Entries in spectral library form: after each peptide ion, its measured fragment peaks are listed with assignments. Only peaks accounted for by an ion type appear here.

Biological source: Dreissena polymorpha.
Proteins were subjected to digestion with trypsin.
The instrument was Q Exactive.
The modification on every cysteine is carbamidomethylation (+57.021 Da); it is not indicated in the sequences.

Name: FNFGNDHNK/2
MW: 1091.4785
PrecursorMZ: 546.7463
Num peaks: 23
84.0812 18 imm. K-NH3
87.0558 3 imm. N
88.0395 3 imm. D
110.0715 13 imm. H
120.0808 100 imm. F
129.1023 19 y1-H2O
130.0863 6 y1-NH3
147.1126 11 y1
234.1226 8 a2
245.0924 11 b2-NH3
252.1083 4 internal HN
253.0910 1 internal DH
261.1554 8 y2
262.1184 20 b2
398.2166 10 y3
416.1912 1 y7 2+
424.1541 3 internal GNDH
627.2806 3 y5
667.2755 3 y6-NH3
684.3041 13 y6
813.3549 3 y7-H2O
831.3736 12 y7
945.4120 3 y8
Estimated probability: 0.99

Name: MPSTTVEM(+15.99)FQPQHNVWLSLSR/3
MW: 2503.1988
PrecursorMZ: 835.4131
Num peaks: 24
175.1190 24 y1
201.1047 11 a2
229.1004 10 b2
262.1501 9 y2
316.1326 12 b3
375.2357 4 y3
387.1901 4 internal PSTT
423.1693 8 internal M(+15.99)FQ
462.2678 19 y4
547.7939 9 y9-NH3 2+
556.3033 9 y9 2+
575.3504 15 y5
668.8597 30 y11 2+
723.8766 7 y12-H2O 2+
724.3747 12 y12-NH3 2+
761.4318 41 y6
860.4997 18 y7
944.4617 9 y15 2+
974.5405 36 y8
993.9888 4 y16 2+
1111.6007 34 y9
1319.6780 10 y11-NH3
1336.7126 100 y11
1611.8253 9 y13
Estimated probability: 0.90

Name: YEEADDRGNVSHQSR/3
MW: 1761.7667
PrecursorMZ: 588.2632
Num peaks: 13
136.0757 100 imm. Y
175.1190 6 y1
265.1176 39 a2
293.1125 16 b2
520.7697 22 y9 2+
527.2689 7 y4
578.2839 34 y10 2+
614.3024 5 y5
671.3118 22 y12 2+
726.8295 15 y13-H2O 2+
735.8350 42 y13 2+
791.3548 13 y14-H2O 2+
800.3578 28 y14 2+
Estimated probability: 0.99

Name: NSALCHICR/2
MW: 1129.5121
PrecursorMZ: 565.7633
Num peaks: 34
86.0969 56 imm. L/I
87.0559 13 a1
110.0715 18 imm. H
133.0432 13 imm. C(cam)
159.0762 5 internal SA
174.0871 31 a2
175.1187 28 y1
184.0716 6 b2-H2O
185.0554 5 b2-NH3
202.0821 71 b2
245.1248 5 a3
251.1495 11 internal HI
255.1083 14 b3-H2O
256.0931 11 b3-NH3
273.1190 49 b3
293.1496 12 y4 2+
298.0960 6 internal CH
318.1255 4 y2-NH3
335.1487 34 y2
373.1637 27 y5 2+
386.2034 4 b4
411.1818 10 internal LCH
429.7055 13 y6 2+
448.2324 37 y3
465.2224 30 y7 2+
508.7393 21 y8 2+
556.7587 4 precursor-H2O 2+
557.2523 12 precursor-NH3 2+
585.2920 67 y4
683.2898 4 b6
728.2945 10 y5-NH3
745.3224 100 y5
858.4056 66 y6
929.4435 42 y7
Estimated probability: 0.99

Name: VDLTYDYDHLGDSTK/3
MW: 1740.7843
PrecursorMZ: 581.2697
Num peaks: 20
129.1023 100 y1-H2O
130.0864 35 y1-NH3
136.0756 68 imm. Y
147.1126 48 y1
187.1078 37 a2
215.1023 42 b2
248.1612 15 y2
312.1544 14 internal DLT-H2O
330.1653 12 internal DLT
335.1915 23 y3
379.1898 17 y7 2+
380.1441 13 internal TYD
507.2445 39 y5
620.3237 31 y6
657.2841 16 y11 2+
757.3886 32 y7
872.4064 23 y8
1035.4714 28 y9
1150.5039 37 y10
1313.5757 14 y11
Estimated probability: 0.99

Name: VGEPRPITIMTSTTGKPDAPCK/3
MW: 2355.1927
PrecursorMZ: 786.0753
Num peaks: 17
307.1408 24 y2
404.1953 60 y3
475.2340 51 y4
482.2820 7 b9 2+
687.3143 100 y6
749.4279 14 b7
832.4597 22 b8-H2O
850.4798 52 b8
872.4308 37 y8
875.4691 23 b17-NH3 2+
963.5606 73 b9
973.4832 33 y9
1074.5209 18 y10
1094.6033 36 b10
1161.5554 27 y11
1262.5992 27 y12
1541.7993 14 b15
Estimated probability: 0.99